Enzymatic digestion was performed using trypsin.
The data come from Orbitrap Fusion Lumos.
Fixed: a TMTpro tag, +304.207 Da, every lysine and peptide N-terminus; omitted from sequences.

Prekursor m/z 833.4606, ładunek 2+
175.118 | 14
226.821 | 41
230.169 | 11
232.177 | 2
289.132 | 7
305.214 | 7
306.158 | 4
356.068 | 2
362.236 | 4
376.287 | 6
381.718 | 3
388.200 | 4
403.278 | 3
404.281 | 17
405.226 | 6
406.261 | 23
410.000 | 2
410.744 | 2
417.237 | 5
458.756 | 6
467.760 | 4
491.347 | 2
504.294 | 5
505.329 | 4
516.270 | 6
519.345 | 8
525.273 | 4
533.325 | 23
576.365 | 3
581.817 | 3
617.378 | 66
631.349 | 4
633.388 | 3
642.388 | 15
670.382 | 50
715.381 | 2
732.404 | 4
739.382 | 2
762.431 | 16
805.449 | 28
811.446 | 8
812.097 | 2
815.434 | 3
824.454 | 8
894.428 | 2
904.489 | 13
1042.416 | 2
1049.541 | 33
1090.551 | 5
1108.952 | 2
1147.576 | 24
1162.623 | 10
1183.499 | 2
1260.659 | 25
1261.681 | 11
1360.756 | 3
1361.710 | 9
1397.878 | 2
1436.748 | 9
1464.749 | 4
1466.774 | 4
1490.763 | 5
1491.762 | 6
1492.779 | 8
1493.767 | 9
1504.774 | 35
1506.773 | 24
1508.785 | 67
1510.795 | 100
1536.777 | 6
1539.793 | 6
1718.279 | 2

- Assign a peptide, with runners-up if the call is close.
  - TLGGEATDIVVMR | high

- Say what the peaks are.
  175.12: y_1 | 289.13: y_2-NH3 | 305.21: intact tag | 306.16: y_2 | 388.20: y_3-NH3 | 405.23: y_3 | 406.26: b_1 | 491.35: a_2 | 504.29: y_4 | 519.35: b_2 | 576.37: b_3 | 617.38: y_5 | 633.39: b_4 | 715.38: y_6-NH3 | 732.40: y_6 | 762.43: b_5 | 815.43: y_7-H2O | 824.45: precursor-H2O 2+ | 904.49: y_8 | 1049.54: b_8 | 1090.55: y_10 | 1147.58: y_11 | 1162.62: b_9 | 1260.66: y_12 | 1261.68: b_10 | 1360.76: b_11

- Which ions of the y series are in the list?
  y1, y2, y3, y4, y5, y6, y8, y10, y11 and y12.

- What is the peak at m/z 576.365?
  At m/z 576.365: b_3, corresponding to the first 3 residues (TLG), charge 1+.

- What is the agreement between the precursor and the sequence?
  m/z (calc) = 833.4619; error = -1.5 ppm.